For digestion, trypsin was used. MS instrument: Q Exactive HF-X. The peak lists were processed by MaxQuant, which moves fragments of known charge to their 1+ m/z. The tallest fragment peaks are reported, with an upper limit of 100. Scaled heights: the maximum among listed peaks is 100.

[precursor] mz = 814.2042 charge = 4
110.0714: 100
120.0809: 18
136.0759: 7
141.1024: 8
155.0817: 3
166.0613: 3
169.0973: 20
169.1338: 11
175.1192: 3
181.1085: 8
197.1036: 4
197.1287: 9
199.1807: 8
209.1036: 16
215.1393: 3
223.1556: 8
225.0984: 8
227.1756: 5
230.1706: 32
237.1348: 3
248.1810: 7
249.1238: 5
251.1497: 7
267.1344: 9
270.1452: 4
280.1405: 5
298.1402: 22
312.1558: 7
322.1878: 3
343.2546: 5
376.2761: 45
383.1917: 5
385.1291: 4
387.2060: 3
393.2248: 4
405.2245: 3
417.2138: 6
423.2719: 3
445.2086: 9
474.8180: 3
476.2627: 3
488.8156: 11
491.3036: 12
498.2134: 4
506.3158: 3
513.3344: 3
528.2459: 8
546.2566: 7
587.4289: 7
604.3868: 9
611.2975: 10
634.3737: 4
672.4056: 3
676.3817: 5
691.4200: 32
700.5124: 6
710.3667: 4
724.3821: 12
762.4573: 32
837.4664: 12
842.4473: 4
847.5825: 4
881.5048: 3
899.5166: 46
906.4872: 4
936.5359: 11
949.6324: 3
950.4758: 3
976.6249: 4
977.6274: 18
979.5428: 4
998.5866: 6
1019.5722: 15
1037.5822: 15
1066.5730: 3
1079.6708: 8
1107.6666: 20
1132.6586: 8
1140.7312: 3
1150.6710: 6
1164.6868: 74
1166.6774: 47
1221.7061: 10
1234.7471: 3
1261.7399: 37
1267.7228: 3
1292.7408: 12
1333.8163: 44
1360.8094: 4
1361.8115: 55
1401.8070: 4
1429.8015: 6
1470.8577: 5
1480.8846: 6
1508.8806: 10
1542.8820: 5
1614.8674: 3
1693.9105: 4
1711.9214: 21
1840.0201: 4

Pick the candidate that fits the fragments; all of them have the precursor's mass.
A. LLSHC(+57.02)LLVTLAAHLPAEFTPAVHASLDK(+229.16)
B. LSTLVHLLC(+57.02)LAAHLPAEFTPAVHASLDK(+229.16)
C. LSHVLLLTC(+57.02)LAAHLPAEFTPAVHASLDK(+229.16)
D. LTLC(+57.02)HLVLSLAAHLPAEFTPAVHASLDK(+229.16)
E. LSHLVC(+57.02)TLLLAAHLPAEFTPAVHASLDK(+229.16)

A

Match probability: 0.99
Peak assignments: 110.07 is Imm-H; 120.08 is Imm-F; 141.10 is internal PA-CO; 169.10 is internal PA; 181.11 is internal AH-CO; 197.10 is internal SH-CO; 197.13 is internal TL-H2O; 199.18 is a2; 209.10 is internal AH; 215.14 is internal TL; 223.16 is internal HL-CO; 225.10 is internal SH; 227.18 is b2; 230.17 is whole tag; 237.13 is internal VH; 249.12 is internal FT; 251.15 is internal HL; 270.15 is internal TPA; 280.14 is internal AAH; 298.14 is internal PAE; 322.19 is internal AHL; 376.28 is y1; 385.13 is internal SHC(+57.02); 387.21 is internal C(+57.02)LL; 393.22 is internal LAAH; 405.22 is internal PAVH; 417.21 is internal FTPA; 445.21 is internal PAEF; 476.26 is internal PAVHA; 491.30 is y2; 498.21 is internal LSHC(+57.02); 546.26 is internal PAEFT; 604.39 is y3; 611.30 is b5; 691.42 is y4; 724.38 is b6; 762.46 is y5; 837.47 is b7; 881.50 is y6-H2O; 899.52 is y6; 936.54 is b8; 998.59 is y7; 1019.57 is b9-H2O; 1037.58 is b9; 1132.66 is b10-H2O; 1150.67 is b10; 1166.68 is y9; 1221.71 is b11; 1267.72 is y10; 1292.74 is b12; 1401.81 is a13; 1429.80 is b13; 1542.88 is b14; 1614.87 is y13; 1693.91 is y14-H2O; 1711.92 is y14; 1840.02 is b17